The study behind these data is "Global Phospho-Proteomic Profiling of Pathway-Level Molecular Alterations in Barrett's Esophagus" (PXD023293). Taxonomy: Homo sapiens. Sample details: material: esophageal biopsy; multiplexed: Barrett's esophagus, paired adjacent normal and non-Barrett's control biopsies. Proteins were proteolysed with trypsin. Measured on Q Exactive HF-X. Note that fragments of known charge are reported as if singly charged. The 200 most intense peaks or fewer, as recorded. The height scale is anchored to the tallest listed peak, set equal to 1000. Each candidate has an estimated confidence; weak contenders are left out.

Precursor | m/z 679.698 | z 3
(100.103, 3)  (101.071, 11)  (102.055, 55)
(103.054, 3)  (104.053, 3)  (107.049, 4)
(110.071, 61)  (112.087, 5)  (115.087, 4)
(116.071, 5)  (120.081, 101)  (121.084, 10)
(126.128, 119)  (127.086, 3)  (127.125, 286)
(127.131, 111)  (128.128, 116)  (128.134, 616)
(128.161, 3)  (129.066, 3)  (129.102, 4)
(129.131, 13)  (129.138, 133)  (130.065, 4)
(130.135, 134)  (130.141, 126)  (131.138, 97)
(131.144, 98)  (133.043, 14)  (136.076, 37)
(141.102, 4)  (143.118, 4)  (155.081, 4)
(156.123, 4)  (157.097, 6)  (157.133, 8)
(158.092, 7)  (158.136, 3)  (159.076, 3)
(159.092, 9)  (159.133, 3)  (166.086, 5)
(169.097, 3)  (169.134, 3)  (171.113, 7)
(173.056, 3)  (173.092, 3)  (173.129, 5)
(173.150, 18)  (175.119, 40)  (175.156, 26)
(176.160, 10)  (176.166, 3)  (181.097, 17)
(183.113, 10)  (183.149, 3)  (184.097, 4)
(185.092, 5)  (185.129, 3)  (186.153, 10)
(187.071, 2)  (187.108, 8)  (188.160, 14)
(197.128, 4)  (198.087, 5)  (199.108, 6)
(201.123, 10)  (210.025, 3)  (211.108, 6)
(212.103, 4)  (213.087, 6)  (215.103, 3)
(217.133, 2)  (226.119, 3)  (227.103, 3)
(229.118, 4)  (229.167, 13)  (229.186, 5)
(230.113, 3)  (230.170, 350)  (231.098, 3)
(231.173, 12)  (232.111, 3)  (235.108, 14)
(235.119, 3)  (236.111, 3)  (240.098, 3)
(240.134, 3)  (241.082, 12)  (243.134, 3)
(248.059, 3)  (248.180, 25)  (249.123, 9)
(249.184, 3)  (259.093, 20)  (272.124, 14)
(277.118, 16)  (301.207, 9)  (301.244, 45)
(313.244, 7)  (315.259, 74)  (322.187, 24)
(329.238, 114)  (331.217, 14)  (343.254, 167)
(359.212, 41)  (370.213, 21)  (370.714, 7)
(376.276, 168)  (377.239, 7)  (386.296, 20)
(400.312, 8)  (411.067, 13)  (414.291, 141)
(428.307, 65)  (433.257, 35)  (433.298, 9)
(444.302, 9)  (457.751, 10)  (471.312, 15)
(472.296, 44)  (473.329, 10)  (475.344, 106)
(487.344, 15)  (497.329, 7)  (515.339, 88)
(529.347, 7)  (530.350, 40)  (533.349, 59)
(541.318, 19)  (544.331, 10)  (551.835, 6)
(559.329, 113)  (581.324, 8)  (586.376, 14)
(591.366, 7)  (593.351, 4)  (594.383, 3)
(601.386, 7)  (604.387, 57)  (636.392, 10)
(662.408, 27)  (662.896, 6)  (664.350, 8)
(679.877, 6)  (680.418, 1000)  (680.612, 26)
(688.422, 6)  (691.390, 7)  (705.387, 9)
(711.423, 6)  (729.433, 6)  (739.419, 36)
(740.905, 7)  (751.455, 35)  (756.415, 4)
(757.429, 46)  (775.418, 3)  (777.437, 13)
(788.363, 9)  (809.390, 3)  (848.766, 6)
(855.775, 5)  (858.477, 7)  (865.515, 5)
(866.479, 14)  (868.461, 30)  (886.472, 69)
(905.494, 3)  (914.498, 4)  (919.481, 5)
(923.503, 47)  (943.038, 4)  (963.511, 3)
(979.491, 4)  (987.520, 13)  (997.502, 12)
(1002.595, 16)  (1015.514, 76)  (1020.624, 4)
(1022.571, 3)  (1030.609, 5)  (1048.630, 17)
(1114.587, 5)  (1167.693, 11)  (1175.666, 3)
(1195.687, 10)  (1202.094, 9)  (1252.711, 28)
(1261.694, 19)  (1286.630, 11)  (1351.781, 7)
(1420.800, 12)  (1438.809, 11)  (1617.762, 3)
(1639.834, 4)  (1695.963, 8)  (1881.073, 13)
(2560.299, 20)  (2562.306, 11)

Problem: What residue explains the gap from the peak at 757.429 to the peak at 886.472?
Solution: For a gap of 129.043, the match is glutamate (E), with residue mass 129.043.

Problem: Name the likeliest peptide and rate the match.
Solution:
- [+229.1629]-EISPTEEVGDFEVK[+229.1629] (confidence 99%)

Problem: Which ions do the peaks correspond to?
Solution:
| m/z | ion |
|---|---|
| 128.134 | reporter |
| 230.170 | whole tag |
| 127.125 | reporter |
| 376.276 | y1 |
| 130.135 | reporter |
| 129.138 | reporter |
| 130.141 | reporter |
| 126.128 | reporter |
| 128.128 | reporter |
| 559.329 | b3 |
| 127.131 | reporter |
| 475.344 | y2 |
| 120.081 | imm F |
| 131.144 | reporter |
| 131.138 | reporter |
| 1015.514 | b7 |
| 886.472 | b6 |
| 604.387 | y3 |
| 102.055 | imm E |
| 923.503 | y6 |
| 757.429 | b5 |
| 472.296 | b2 |
| 359.212 | b1 |
| 739.419 | b5-H2O |
| 751.455 | y4 |
| 868.461 | b6-H2O |
| 541.318 | b3-H2O |
| 331.217 | a1 |
| 272.124 | int(VGD) |
| 586.376 | y3-H2O |
| 866.479 | y5 |
| 987.520 | a7 |
| 129.131 | reporter |
| 997.502 | b7-H2O |
| 231.173 | whole tag 13C |
| 1286.630 | b10 |
| 121.084 | imm F 13C |
| 444.302 | a2 |
| 858.477 | a6 |
| 729.433 | a5 |
| 1114.587 | b8 |
| 1022.571 | y7 |
| 905.494 | y6-H2O |

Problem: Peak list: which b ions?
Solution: b1, b2, b3, b5, b6, b7, b8 and b10.

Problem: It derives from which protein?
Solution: Ras GTPase-activating-like protein IQGAP1 (IQGAP1, P46940), residues 1591 to 1604.